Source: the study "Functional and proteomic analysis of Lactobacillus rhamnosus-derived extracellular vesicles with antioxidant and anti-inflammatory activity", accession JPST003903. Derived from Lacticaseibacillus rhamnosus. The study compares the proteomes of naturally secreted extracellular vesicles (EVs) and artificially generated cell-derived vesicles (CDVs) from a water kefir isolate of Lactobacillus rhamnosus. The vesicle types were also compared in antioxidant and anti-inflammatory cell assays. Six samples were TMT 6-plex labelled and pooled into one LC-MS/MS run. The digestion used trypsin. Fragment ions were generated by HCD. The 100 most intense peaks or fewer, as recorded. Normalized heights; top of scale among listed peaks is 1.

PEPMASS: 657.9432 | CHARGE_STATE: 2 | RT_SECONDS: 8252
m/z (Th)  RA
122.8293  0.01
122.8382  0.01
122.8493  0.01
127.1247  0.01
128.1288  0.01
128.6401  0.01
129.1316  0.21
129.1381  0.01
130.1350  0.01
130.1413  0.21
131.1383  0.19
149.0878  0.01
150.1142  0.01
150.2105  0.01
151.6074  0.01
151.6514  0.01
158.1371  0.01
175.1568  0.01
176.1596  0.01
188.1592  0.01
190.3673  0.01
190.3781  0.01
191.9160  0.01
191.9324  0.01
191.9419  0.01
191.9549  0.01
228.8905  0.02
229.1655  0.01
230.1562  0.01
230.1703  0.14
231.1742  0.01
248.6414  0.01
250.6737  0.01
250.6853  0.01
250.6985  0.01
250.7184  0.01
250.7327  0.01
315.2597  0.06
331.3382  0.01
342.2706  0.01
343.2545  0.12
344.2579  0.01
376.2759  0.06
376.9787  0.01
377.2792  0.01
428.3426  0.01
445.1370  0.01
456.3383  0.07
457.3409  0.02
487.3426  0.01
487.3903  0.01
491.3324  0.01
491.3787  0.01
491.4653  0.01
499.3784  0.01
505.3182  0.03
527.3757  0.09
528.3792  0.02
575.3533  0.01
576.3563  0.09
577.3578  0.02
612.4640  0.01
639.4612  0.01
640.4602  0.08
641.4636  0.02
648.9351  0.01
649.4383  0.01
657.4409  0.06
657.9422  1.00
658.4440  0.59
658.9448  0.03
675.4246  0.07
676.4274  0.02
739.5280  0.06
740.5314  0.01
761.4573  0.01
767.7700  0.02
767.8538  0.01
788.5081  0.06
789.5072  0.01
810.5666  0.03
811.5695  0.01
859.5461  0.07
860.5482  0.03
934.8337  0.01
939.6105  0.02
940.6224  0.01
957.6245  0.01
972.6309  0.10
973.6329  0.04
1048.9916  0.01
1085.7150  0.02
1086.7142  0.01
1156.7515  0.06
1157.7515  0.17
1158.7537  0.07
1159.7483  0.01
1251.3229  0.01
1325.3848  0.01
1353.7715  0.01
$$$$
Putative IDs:
#1 (+229.16)-ILALVAEK(+229.16) | high, 99%
Chemical formula: C56[13C]8H113N11[15N]2O15 | Precursor error: +2.3 ppm | Intensity explained: 83% | Bonds covered: 7 of 7 | Protein's organism: Lacticaseibacillus rhamnosus | Residues whose order the peaks leave open: none
Assigned peaks: 127.1247 is tag reporter, 128.1288 is tag reporter, 129.1316 is tag reporter, 129.1381 is tag reporter, 130.1350 is tag reporter, 130.1413 is tag reporter, 131.1383 is tag reporter, 230.1703 is cleaved tag, 231.1742 is cleaved tag iso1, 315.2597 is a1, 343.2545 is b1, 344.2579 is b1 iso1, 376.2759 is y1, 377.2792 is y1 iso1, 428.3426 is a2, 456.3383 is b2, 457.3409 is b2 iso1, 499.3784 is a3, 505.3182 is y2, 527.3757 is b3, 528.3792 is b3 iso1, 576.3563 is y3, 577.3578 is y3 iso1, 612.4640 is a4, 640.4602 is b4, 641.4636 is b4 iso1, 648.9351 is precursor-18(2+), 649.4383 is precursor-18(2+) iso1, 657.9422 is precursor(2+), 658.4440 is precursor(2+) iso1, 658.9448 is precursor(2+) iso2, 675.4246 is y4, 676.4274 is y4 iso1, 739.5280 is b5, 740.5314 is b5 iso1, 788.5081 is y5, 789.5072 is y5 iso1, 810.5666 is b6, 811.5695 is b6 iso1, 859.5461 is y6, 860.5482 is y6 iso1, 939.6105 is b7, 940.6224 is b7 iso1, 972.6309 is y7, 973.6329 is y7 iso1